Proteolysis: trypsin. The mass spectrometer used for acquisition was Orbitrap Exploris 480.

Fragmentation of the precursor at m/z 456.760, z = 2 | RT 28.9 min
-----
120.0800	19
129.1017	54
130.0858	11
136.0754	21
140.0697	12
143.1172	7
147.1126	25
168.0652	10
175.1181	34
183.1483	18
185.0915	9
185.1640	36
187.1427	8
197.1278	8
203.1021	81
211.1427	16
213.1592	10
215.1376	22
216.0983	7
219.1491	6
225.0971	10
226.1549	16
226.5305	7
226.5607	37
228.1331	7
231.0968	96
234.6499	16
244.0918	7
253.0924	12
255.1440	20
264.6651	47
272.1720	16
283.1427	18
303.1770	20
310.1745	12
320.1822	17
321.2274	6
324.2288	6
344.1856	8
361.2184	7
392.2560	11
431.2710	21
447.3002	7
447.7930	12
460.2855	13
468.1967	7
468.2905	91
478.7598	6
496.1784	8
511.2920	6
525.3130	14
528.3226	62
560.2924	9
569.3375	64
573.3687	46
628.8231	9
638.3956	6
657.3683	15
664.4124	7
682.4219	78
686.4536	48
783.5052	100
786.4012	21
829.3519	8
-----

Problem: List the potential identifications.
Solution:
* TEITPVPR (98%)

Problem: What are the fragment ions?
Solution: y1 (175.1181), y2 (272.1720), y4 (468.2905), y4 2+ (234.6499), y5 (569.3375), y6 (682.4219), b2 (231.0968), y2-NH3 (255.1440), y6-H2O (664.4124), a2 (203.1021)
Probable second peptide in the scan: KPLLVSVR [z=2] - b2 (226.1549), y3 (361.2184), y4 (460.2855), y5 (573.3687), y6 (686.4536), y7 (783.5052)